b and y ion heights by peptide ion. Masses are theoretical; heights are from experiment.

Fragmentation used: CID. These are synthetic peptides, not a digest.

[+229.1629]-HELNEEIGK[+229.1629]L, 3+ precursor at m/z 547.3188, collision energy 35
330.236 5 <y4²⁺>
362.203 5 <b4²⁺>
426.724 12 <b5²⁺>
489.360 6 <y2>
491.246 100 <b6²⁺>
496.272 2 <b2>
516.300 2 <y7²⁺>
576.298 7 <b8²⁺>
609.356 5 <b3>
659.465 14 <y4>
723.399 4 <b4>
788.508 3 <y5>
852.441 2 <b5>
981.484 6 <b6>

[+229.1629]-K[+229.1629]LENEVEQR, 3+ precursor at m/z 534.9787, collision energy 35
175.119 12 <y1>
294.218 16 <b1²⁺>
303.178 48 <y2>
350.760 11 <b2²⁺>
415.281 45 <b3²⁺>
432.220 7 <y3>
472.302 45 <b4²⁺>
508.754 3 <y8²⁺>
536.824 32 <b5²⁺>
586.358 79 <b6²⁺>
587.428 14 <b1>
650.879 100 <b7²⁺>
660.331 11 <y5>
700.512 6 <b2>
714.909 48 <b8²⁺>
774.374 21 <y6>
829.555 2 <b3>
903.417 6 <y7>
943.598 1 <b4>
1016.501 9 <y8>
1072.640 2 <b5>
1171.709 1 <b6>

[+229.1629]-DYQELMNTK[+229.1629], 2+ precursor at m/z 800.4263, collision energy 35
345.197 46 <b1>
376.276 28 <y1>
477.323 31 <y2>
508.260 26 <b2>
546.800 1 <y7²⁺>
591.366 54 <y3>
636.319 40 <b3>
722.407 78 <y4>
765.362 100 <b4>
835.491 76 <y5>
878.446 73 <b5>
964.534 49 <y6>
1009.486 47 <b6>
1092.592 32 <y7>
1123.529 36 <b7>
1224.577 22 <b8>
1255.655 53 <y8>

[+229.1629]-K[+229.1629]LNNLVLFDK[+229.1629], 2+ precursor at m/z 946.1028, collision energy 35
376.276 77 <y1>
491.303 15 <y2>
521.345 9 <b5²⁺>
570.879 12 <b6²⁺>
587.428 28 <b1>
627.421 13 <b7²⁺>
638.371 23 <y3>
700.512 13 <b2>
751.455 39 <y4>
758.469 29 <b9²⁺>
814.555 13 <b3>
850.524 20 <y5>
928.598 21 <b4>
963.608 7 <y6>
1041.682 24 <b5>
1077.651 8 <y7>
1140.750 41 <b6>
1191.693 14 <y8>
1253.835 29 <b7>
1304.778 24 <y9>
1400.903 18 <b8>
1515.930 100 <b9>

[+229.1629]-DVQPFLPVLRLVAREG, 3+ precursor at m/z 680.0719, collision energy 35
345.197 24 <b1>
361.183 2 <y3>
400.741 1 <y7²⁺>
432.220 6 <y4>
444.266 20 <b2>
457.283 2 <y8²⁺>
531.289 7 <y5>
555.343 14 <y10²⁺>
572.324 92 <b3>
611.885 43 <y11²⁺>
644.373 18 <y6>
669.377 2 <b4>
685.419 2 <y12²⁺>
697.922 12 <b10²⁺>
733.946 61 <y13²⁺>
754.464 5 <b11²⁺>
797.975 21 <y14²⁺>
800.474 2 <y7>
803.998 6 <b12²⁺>
816.445 39 <b5>
839.516 6 <b13²⁺>
847.509 100 <y15²⁺>
913.558 1 <y8>
929.529 29 <b6>
1109.679 4 <y10>
1125.651 2 <b8>

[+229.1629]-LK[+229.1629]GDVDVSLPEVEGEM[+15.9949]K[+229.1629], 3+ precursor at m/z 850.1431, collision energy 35
326.681 4 <y3²⁺>
343.254 1 <b1>
376.276 5 <y1>
436.784 25 <b4²⁺>
469.247 2 <y6²⁺>
486.318 3 <b5²⁺>
523.311 7 <y2>
543.832 50 <b6²⁺>
582.294 47 <y8²⁺>
593.366 21 <b7²⁺>
636.882 62 <b8²⁺>
638.836 5 <y9²⁺>
652.354 4 <y3>
682.352 1 <y10²⁺>
693.424 100 <b9²⁺>
700.512 1 <b2>
709.375 25 <y4>
741.950 5 <b10²⁺>
806.472 26 <b11²⁺>
838.418 12 <y5>
838.934 2 <y13²⁺>
856.006 4 <b12²⁺>
872.561 2 <b4>
920.527 41 <b13²⁺>
937.486 6 <y6>
949.038 7 <b14²⁺>
971.629 1 <b5>
1013.559 17 <b15²⁺>
1066.529 4 <y7>
1086.656 8 <b6>
1163.582 72 <y8>
1185.724 4 <b7>
1272.756 6 <b8>
1276.666 2 <y9>
1363.698 4 <y10>
1385.840 28 <b9>
1462.766 7 <y11>
1676.861 3 <y13>